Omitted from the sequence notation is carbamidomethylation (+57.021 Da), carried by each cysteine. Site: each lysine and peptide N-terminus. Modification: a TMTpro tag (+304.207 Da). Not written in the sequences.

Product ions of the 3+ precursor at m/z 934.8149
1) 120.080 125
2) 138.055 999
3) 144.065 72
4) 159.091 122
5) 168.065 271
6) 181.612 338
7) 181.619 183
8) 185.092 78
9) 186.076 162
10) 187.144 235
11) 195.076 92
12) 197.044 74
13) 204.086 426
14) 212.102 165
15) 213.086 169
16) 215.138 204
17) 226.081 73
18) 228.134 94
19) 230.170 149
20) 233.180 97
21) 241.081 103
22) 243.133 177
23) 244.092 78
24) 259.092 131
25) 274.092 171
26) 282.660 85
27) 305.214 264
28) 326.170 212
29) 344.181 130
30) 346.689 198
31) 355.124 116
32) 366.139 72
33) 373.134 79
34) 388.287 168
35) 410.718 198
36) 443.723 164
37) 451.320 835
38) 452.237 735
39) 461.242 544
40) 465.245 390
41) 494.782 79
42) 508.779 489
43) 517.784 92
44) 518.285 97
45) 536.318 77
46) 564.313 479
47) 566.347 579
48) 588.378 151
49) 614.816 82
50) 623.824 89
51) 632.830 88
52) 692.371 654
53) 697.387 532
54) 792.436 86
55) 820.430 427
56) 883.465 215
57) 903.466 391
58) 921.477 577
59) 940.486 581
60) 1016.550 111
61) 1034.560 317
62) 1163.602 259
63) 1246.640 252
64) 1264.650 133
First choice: CVQQTIETIEENIGWMDK [very high]
Elemental formula: C109[13C]14H198N26[15N]4O39S2 | Matched intensity: 57% | Backbone bonds with an ion: 13 of 17 | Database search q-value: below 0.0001 | Protein: Endoplasmic reticulum aminopeptidase 1 (ERAP1, Q9NZ08) | Protein positions: 907-924 | Taxon: Homo sapiens | Precursor neutral mass: 2801.423 Da | Stretches of unproven order: I9-I13
Assigned peaks: imm(W) = 159.091, internal-TI-CO = 187.144, internal-TI = 215.138, internal-EN-H2O = 226.081, internal-VQ = 228.134, internal-EE-H2O = 241.081, internal-IE = 243.133, internal-EN = 244.092, internal-EE = 259.092, whole tag = 305.214, internal-TIE-H2O = 326.170, internal-TIE = 344.181, internal-EEN-H2O = 355.124, internal-EEN = 373.134, y1 = 451.320, b1 = 465.245, y6-H2O^2 = 518.285, a2 = 536.318, b2 = 564.313, y2 = 566.347, b3 = 692.371, y3 = 697.387, a4 = 792.436, b4 = 820.430, y4 = 883.465, b5-H2O = 903.466, b5 = 921.477, y5 = 940.486, b6-H2O = 1016.550, b6 = 1034.560, b7 = 1163.602, b8-H2O = 1246.640, b8 = 1264.650

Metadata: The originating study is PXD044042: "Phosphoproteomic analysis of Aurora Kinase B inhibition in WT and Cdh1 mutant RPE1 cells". Sample origin: Homo sapiens. Conditions of this sample: strain: RPE1; material: cells; tmt mix: wild type and Cdh1 mutant, barasertib and untreated. Proteolysis was carried out with trypsin. MS2 spectra: HCD, acquired on Orbitrap Eclipse.